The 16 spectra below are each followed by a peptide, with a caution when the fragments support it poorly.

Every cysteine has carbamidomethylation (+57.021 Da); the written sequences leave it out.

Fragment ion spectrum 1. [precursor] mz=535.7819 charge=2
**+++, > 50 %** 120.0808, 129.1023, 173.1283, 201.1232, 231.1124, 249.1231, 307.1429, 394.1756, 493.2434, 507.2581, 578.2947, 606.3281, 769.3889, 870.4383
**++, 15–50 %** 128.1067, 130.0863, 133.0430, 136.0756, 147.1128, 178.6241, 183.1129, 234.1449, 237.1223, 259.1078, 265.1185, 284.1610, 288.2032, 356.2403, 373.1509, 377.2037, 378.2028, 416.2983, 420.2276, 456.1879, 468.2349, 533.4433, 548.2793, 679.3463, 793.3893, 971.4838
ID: VTTYLVCSK, probability 0.99
Formula: C47H79N11O15S; Cleavages seen: 8 of 8; From protein: Uncharacterized protein LOC113508720 (LOC113508720, A0A7E5X514); Precursor neutral mass: 1069.549 Da; Order not fixed by the main ion series: none
Peak labels: 147.11 y1; 234.14 y2; 394.18 y3; 493.24 y4; 606.33 y5; 769.39 y6; 870.44 y7; 971.48 y8; 201.12 b2; 129.10 y1-H2O; 130.09 y1-NH3; 183.11 b2-H2O; 284.16 b3-H2O; 173.13 a2; 237.12 internal-TY-CO; 265.12 internal-TY; 378.20 internal-TYL; 133.04 Imm-C(cam); 136.08 Imm-Y

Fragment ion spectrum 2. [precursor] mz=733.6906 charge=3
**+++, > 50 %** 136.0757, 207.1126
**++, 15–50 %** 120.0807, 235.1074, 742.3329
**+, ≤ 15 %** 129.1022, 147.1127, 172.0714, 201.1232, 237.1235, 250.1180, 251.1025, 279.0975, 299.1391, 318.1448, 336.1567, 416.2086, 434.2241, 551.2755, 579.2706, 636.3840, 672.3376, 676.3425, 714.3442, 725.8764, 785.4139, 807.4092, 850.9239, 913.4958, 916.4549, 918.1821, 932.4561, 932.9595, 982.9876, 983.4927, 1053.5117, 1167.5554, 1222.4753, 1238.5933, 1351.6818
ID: SFTYSYVLANHMLTHTGEK, probability 0.99
Formula: C99H147N25O30S; Cleavages seen: 13 of 18; Precursor neutral mass: 2198.050 Da; Order not fixed by the main ion series: S1-F2, L13-H15, T16-E18
Peak labels: 147.11 y1; 434.22 y4; 785.41 y7; 916.45 y8; 1053.51 y9; 1167.56 y10; 1238.59 y11; 1351.68 y12; 676.34 y12++; 725.88 y13++; 807.41 y14++; 850.92 y15++; 932.46 y16++; 982.99 y17++; 235.11 b2; 336.16 b3; 129.10 y1-H2O; 318.14 b3-H2O; 207.11 a2; 251.10 internal-YS; 120.08 Imm-F; 136.08 Imm-Y; 932.96 y16++ M+1; 983.49 y17++ M+1

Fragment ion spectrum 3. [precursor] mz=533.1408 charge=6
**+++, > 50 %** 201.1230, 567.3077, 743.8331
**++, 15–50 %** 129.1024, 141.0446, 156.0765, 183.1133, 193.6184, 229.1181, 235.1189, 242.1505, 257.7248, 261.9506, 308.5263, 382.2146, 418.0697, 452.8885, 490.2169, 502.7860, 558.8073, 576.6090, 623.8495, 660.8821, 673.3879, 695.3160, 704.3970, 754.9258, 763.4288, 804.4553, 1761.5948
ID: ARALHDVLQELVLQVTSPHLLVRQQAMK, probability 0.90
Formula: C141H241N43O39S; Cleavages seen: 9 of 27; From protein: Transcription-associated protein 1 isoform X1 (LOC113501572, A0A7E5WD32); Precursor neutral mass: 3192.801 Da; Order not fixed by the main ion series: A1-V7, L8-Q9, L13-Q14, P18-K28
Peak labels: 660.88 y11++; 704.40 y12++; 754.93 y13++; 804.46 y14++; 763.43 b7; 382.21 b7++; 502.79 b9++; 567.31 b10++; 623.85 b11++; 673.39 b12++; 129.10 y1-H2O

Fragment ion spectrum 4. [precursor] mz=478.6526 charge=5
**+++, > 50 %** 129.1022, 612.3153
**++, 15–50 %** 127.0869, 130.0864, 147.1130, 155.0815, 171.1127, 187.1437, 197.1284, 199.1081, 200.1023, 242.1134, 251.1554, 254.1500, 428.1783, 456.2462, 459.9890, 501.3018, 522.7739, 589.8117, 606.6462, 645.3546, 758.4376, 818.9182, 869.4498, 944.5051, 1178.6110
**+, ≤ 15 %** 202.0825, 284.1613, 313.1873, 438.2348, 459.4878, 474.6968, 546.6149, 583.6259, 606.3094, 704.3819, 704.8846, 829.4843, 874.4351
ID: LTSPGVPTNDTKPHDEAKPGSIK, probability 0.90
Formula: C103H169N29O36; Cleavages seen: 10 of 22; From protein: Transcription factor GAGA-like isoform X1 (LOC113499264, A0A7E5W4E5); Precursor neutral mass: 2388.227 Da; Order not fixed by the main ion series: L1-G5, N9-D10, T11-K12, P13-H14, E16-K18, P19-I22
Peak labels: 147.11 y1; 501.30 y5; 251.16 y5++; 829.48 y8; 944.51 y9; 1178.61 y11; 589.81 y11++; 704.38 y13++; 818.92 y15++; 869.45 y16++; 612.32 y17+++; 456.25 b5; 129.10 y1-H2O; 130.09 y1-NH3; 197.13 b2-H2O; 284.16 b3-H2O; 438.23 b5-H2O; 187.14 a2; 127.09 internal-PG-CO; 155.08 internal-PG; 171.11 internal-PT-CO; 199.11 internal-PT; 242.11 internal-SPG; 254.15 internal-PGV; 428.18 internal-PTND; 704.88 y13++ M+1

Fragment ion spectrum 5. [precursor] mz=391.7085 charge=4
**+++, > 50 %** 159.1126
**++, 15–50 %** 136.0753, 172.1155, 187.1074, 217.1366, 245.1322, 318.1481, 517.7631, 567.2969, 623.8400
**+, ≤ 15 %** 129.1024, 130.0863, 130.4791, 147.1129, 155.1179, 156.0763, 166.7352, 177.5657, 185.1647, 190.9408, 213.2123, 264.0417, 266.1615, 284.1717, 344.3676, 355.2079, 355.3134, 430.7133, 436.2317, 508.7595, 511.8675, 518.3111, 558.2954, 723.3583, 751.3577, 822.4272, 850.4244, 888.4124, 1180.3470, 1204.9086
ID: SVMLVYSRLCAHK, probability 0.99
Formula: C68H114N20O18S2; Cleavages seen: 8 of 12; Precursor neutral mass: 1562.805 Da; Order not fixed by the main ion series: S1-V2, S7-C10
Peak labels: 147.11 y1; 284.17 y2; 355.21 y3; 436.23 y7++; 517.76 y8++; 567.30 y9++; 623.84 y10++; 187.11 b2; 318.15 b3; 129.10 y1-H2O; 130.09 y1-NH3; 266.16 y2-H2O; 508.76 y8-H2O++; 558.30 y9-H2O++; 159.11 a2; 217.14 internal-ML-CO; 245.13 internal-ML; 136.08 Imm-Y

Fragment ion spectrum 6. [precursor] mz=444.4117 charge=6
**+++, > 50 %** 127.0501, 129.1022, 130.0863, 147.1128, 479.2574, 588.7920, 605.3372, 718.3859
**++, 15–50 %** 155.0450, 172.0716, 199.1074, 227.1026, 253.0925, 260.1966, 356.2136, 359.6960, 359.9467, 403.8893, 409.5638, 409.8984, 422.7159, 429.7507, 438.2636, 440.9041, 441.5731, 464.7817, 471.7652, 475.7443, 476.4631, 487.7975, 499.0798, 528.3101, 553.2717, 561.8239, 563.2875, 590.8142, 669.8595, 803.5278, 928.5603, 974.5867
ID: GNLIRHLAVHDPESGHQERALALK, probability 0.90
Formula: C115H189N39O34; Cleavages seen: 10 of 23; From protein: Transcriptional repressor CTCFL-like (LOC113503682, A0A7E5WLA4); Precursor neutral mass: 2660.427 Da; Order not fixed by the main ion series: G1-N2, L3-A8, H10-D11, G15-H16, Q17-A22
Peak labels: 147.11 y1; 260.20 y2; 928.56 y8; 464.78 y8++; 561.82 y10++; 605.34 y11++; 669.86 y12++; 718.39 y13++; 479.26 y13+++; 563.29 y15+++; 172.07 b2; 438.26 b8++; 974.59 b9; 487.80 b9++; 409.56 b11+++; 129.10 y1-H2O; 130.09 y1-NH3; 155.05 b2-NH3; 429.75 b8-NH3++; 441.57 parent-NH3^6; 199.11 internal-PE-CO; 227.10 internal-PE; 253.09 internal-HD; 409.90 b11+++ M+1

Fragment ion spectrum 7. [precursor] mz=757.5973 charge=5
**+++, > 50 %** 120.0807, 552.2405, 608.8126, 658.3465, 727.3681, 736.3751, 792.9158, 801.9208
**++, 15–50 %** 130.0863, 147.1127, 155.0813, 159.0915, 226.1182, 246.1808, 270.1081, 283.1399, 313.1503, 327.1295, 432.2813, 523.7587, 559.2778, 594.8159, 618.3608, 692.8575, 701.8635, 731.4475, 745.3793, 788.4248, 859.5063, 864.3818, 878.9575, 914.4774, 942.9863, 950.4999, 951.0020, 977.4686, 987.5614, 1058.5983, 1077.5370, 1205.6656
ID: LESSGARHHAAVVSSLPGAGPGDPSQIFAQQLWSVVK, probability 0.99
Formula: C168H263N49O51; Cleavages seen: 20 of 36; From protein: LOW QUALITY PROTEIN: baculoviral IAP repeat-containing protein 6-like (LOC113492500, A0A7E5VBV7); Precursor neutral mass: 3782.950 Da; Order not fixed by the main ion series: L1-A10, P17-G18, P21-D23, P24-I27, S34-V35
Peak labels: 147.11 y1; 246.18 y2; 432.28 y4; 618.36 y5; 731.45 y6; 859.51 y7; 987.56 y8; 1058.60 y9; 1205.67 y10; 950.50 y17++; 523.76 b10++; 559.28 b11++; 608.81 b12++; 658.35 b13++; 701.86 b14++; 745.38 b15++; 801.92 b16++; 878.96 b18++; 914.48 b19++; 942.99 b20++; 1077.54 b23++; 130.09 y1-NH3; 692.86 b14-H2O++; 736.38 b15-H2O++; 792.92 b16-H2O++; 155.08 internal-PG; 226.12 internal-PGA; 270.11 internal-PGD; 283.14 internal-PGAG; 313.15 internal-PSQ; 327.13 internal-GPGD; 120.08 Imm-F; 159.09 Imm-W; 951.00 y17++ M+1

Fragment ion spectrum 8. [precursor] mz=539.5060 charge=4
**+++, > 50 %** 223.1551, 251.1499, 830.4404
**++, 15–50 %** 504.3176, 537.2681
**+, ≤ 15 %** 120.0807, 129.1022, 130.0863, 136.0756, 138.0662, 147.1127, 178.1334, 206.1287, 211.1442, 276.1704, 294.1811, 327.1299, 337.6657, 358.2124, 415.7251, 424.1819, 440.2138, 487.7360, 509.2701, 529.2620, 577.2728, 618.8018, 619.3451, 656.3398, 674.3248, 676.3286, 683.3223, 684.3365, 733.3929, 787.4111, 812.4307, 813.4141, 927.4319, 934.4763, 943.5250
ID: DGKIDFNEYVGDRGAQQDK, probability 0.90
Formula: C91H139N27O34; Cleavages seen: 7 of 18; From protein: Reticulocalbin-3 (LOC113501104, A0A7E5WB83); Precursor neutral mass: 2153.995 Da; Order not fixed by the main ion series: D1-D5, G11-D18
Peak labels: 147.11 y1; 487.74 y9++; 537.27 y10++; 618.80 y11++; 683.32 y12++; 529.26 b5; 676.33 b6; 129.10 y1-H2O; 130.09 y1-NH3; 120.08 Imm-F; 136.08 Imm-Y

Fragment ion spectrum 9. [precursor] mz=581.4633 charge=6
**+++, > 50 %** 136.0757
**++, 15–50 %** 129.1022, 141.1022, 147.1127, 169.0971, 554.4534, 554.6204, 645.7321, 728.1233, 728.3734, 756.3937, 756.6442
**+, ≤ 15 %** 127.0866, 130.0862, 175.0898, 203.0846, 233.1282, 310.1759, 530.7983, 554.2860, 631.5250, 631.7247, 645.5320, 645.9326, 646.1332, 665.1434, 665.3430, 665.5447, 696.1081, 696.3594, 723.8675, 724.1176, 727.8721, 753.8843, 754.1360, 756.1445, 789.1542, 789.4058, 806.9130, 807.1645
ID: YPAMLQELARHVHEAHPDRGDTHRASVVYK, probability 0.60
Precursor neutral mass: 3482.736 Da
Peak labels: 147.11 y1; 310.18 y2; 530.80 y9++; 554.29 y29^6; 129.10 y1-H2O; 130.09 y1-NH3; 696.36 b12-H2O++; 233.13 a2; 136.08 Imm-Y; 554.45 y29^6 M+1; 554.62 y29^6 M+2

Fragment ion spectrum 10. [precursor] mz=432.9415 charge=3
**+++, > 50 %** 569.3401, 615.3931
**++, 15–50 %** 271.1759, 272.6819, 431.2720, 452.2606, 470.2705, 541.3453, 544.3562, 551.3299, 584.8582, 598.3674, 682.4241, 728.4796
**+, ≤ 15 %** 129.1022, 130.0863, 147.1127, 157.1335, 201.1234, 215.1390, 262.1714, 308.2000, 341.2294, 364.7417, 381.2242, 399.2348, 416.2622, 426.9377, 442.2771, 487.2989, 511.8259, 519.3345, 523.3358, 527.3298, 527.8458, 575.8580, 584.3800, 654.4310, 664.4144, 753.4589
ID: ELRAVLALRQK, probability 0.99
Formula: C57H105N19O15; Cleavages seen: 9 of 10; From protein: Spectrin beta chain, non-erythrocytic 1 isoform X1 (LOC113507246, A0A7E5WZP3); Precursor neutral mass: 1295.803 Da; Order not fixed by the main ion series: E1-L2
Peak labels: 147.11 y1; 431.27 y3; 544.36 y4; 272.68 y4++; 615.39 y5; 308.20 y5++; 728.48 y6; 364.74 y6++; 527.85 y9++; 399.23 b3; 470.27 b4; 569.34 b5; 682.42 b6; 753.46 b7; 511.83 b9++; 575.86 b10++; 129.10 y1-H2O; 130.09 y1-NH3; 527.33 y4-NH3; 598.37 y5-NH3; 519.33 y9-NH3++; 381.22 b3-H2O; 452.26 b4-H2O; 551.33 b5-H2O; 664.41 b6-H2O; 215.14 a2; 442.28 a4; 541.35 a5; 654.43 a6; 426.94 parent-H2O+++; 341.23 internal-LRA

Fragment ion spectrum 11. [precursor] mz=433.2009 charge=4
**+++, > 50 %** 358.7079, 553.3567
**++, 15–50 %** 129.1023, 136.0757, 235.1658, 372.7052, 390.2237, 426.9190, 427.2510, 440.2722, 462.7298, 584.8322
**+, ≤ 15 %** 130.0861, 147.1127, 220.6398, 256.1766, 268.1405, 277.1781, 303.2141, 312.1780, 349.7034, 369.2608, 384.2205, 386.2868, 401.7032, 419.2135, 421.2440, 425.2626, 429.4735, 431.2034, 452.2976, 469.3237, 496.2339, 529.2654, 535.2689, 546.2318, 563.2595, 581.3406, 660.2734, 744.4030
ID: QRYDNESNYRQEK, probability 0.90
Formula: C71H108N24O27; Cleavages seen: 4 of 12; From protein: peptidylprolyl isomerase (LOC113505569, A0A7E5WVG0); Precursor neutral mass: 1728.774 Da; Order not fixed by the main ion series: Q1-D4, N5-E6, N8-E12
Peak labels: 147.11 y1; 419.21 y6++; 462.73 y7++; 563.26 b4; 129.10 y1-H2O; 130.09 y1-NH3; 268.14 b2-NH3; 431.20 b3-NH3; 546.23 b4-NH3; 660.27 b5-NH3; 136.08 Imm-Y

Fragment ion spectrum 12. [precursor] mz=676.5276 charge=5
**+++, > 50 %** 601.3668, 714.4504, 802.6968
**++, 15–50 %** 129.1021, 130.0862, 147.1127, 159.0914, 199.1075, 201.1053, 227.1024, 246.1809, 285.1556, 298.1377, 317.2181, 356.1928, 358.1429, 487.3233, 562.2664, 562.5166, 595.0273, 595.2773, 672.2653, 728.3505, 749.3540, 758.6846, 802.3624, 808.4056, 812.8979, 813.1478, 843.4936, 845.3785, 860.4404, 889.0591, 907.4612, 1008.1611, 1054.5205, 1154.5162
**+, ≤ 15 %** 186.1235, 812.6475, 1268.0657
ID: MPEAQDEGVWKYEHLRQFCMELNGLAVK, probability 0.90
Formula: C149H228N40O44S3; Cleavages seen: 11 of 27; From protein: MOB kinase activator-like 4 (LOC113504427, A0A7E5WQ84); Precursor neutral mass: 3377.602 Da; Order not fixed by the main ion series: M1-E3, A4-D6, E7-K11, Y12-C19, G24-L25
Peak labels: 147.11 y1; 246.18 y2; 317.22 y3; 487.32 y5; 601.37 y6; 714.45 y7; 843.49 y8; 1054.52 y17++; 358.14 b3; 672.27 b6; 802.36 b19+++; 889.06 b21+++; 129.10 y1-H2O; 130.09 y1-NH3; 201.11 a2; 199.11 internal-PE-CO; 227.10 internal-PE; 285.16 internal-LNG; 298.14 internal-PEA; 356.19 internal-NGLA; 159.09 Imm-W; 802.70 b19+++ M+1

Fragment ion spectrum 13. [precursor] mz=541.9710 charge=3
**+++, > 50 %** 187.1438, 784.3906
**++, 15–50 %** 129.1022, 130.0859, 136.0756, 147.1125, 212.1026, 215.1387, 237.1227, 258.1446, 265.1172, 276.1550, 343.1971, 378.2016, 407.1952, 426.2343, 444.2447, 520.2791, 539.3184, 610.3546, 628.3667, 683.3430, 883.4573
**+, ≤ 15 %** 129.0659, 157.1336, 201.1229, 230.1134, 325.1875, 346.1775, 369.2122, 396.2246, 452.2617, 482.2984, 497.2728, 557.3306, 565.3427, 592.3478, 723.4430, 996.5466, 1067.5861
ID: TIQTIALVTYLMEK, probability 0.99
Formula: C74H126N16O22S; Cleavages seen: 12 of 13; From protein: ATP-dependent helicase brm (LOC113492515, A0A7E5VBY5); Precursor neutral mass: 1622.891 Da; Order not fixed by the main ion series: T1-I2
Peak labels: 147.11 y1; 276.16 y2; 407.20 y3; 520.28 y4; 683.34 y5; 784.39 y6; 883.46 y7; 996.55 y8; 1067.59 y9; 215.14 b2; 343.20 b3; 444.24 b4; 557.33 b5; 628.37 b6; 129.10 y1-H2O; 130.09 y1-NH3; 258.14 y2-H2O; 325.19 b3-H2O; 426.23 b4-H2O; 539.32 b5-H2O; 610.35 b6-H2O; 723.44 b7-H2O; 187.14 a2; 201.12 internal-VT; 212.10 internal-QT-H2O; 230.11 internal-QT; 237.12 internal-TY-CO; 265.12 internal-TY; 378.20 internal-TYL; 136.08 Imm-Y

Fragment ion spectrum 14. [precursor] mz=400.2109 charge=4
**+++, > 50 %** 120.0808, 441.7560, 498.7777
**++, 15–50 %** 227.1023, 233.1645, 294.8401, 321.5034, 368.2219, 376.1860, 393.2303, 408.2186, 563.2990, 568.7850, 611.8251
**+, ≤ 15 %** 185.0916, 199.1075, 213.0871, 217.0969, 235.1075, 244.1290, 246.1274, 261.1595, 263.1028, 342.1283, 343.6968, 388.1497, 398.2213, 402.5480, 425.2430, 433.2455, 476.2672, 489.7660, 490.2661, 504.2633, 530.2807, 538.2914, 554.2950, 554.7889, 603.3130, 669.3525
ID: LFDPENPVRAHRF, probability 0.99
Formula: C73H108N22O19; Cleavages seen: 8 of 12; From protein: 28S ribosomal protein S18c, mitochondrial (LOC113494957, A0A7E5VLY6); Precursor neutral mass: 1596.814 Da; Order not fixed by the main ion series: L1-F2, A10-F13
Peak labels: 530.28 y4; 343.70 y5++; 393.23 y6++; 441.76 y7++; 294.84 y7+++; 498.78 y8++; 563.30 y9++; 611.83 y10++; 408.22 y10+++; 261.16 b2; 376.19 b3; 669.35 y5-NH3; 433.25 y7-NH3++; 490.27 y8-NH3++; 554.30 y9-H2O++; 554.79 y9-NH3++; 603.31 y10-NH3++; 233.16 a2; 185.09 internal-DP-CO; 199.11 internal-PE-CO; 213.09 internal-DP; 227.10 internal-PE; 235.11 internal-FD-CO; 263.10 internal-FD; 342.13 internal-DPE; 120.08 Imm-F

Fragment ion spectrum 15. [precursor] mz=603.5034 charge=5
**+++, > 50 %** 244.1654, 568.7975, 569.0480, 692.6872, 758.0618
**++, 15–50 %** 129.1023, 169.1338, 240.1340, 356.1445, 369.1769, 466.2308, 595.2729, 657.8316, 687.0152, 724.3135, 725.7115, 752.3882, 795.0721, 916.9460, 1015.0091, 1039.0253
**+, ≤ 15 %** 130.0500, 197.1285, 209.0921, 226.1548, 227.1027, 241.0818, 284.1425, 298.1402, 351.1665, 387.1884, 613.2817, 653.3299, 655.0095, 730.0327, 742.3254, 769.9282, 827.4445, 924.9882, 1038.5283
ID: EKEPEEPVNNGHDAEVERKEEKPVPK, probability 0.90
Formula: C128H205N37O47; Cleavages seen: 8 of 25; From protein: SWI/SNF-related matrix-associated actin-dependent regulator of chromatin subfamily E member 1-like isoform X1 (LOC113500358, A0A7E5W8B8); Precursor neutral mass: 3012.481 Da; Order not fixed by the main ion series: E1-E3, P4-E5, N9-H12, A14-V24, P25-K26
Peak labels: 244.17 y2; 769.93 y13++; 827.44 y14++; 1038.53 y18++; 692.69 y18+++; 725.71 y19+++; 758.06 y20+++; 387.19 b3; 613.28 b5; 742.33 b6; 129.10 y1-H2O; 226.15 y2-H2O; 240.13 b2-H2O; 369.18 b3-H2O; 466.23 b4-H2O; 595.27 b5-H2O; 298.14 b5-H2O++; 724.31 b6-H2O; 169.13 internal-PV-CO; 197.13 internal-PV; 209.09 internal-EP-H2O; 227.10 internal-EP; 356.14 internal-EPE; 1039.03 y18++ M+1

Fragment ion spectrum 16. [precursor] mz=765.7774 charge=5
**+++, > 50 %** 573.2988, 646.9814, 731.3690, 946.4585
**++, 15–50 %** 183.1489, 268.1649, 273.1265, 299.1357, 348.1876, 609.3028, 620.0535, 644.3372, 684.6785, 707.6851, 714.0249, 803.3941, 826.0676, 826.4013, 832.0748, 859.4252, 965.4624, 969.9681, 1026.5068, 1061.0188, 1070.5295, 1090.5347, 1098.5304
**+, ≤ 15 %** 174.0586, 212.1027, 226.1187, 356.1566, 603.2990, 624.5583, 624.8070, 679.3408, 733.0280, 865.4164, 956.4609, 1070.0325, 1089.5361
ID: [+42.0106]-MVPLGPGPGHPAAHQTHGGPSANLSGPNSLSQSAPQSNK, probability 0.90
Formula: C162H254N52O54S; Cleavages seen: 10 of 38; From protein: WD repeat-containing protein 5 (LOC113494496, A0A7E5VKD8); Precursor neutral mass: 3823.851 Da; Order not fixed by the main ion series: P3-P20, S21-G26, P27-L30, P35-Q36, S37-K39
Peak labels: 348.19 y3; 573.30 y5; 644.34 y6; 731.37 y7; 859.43 y8; 946.46 y9; 679.34 y13++; 174.06 b1; 273.13 b2; 969.97 b20++; 646.98 b20+++; 212.10 internal-PN; 226.12 internal-PQ; 268.16 internal-PLG; 299.14 internal-PNS; 356.16 internal-SGPN

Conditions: The biological source of the sample is Trichoplusia ni. Experimental condition: strain: High Five cells; material: purified recombinant human UBR4/KCMF1/CALM1 complex with copurified insect proteins; extract: HisTrap affinity and size-exclusion purification. Protease for the digest: trypsin. Fragmentation by HCD; spectra measured on Orbitrap Exploris 480.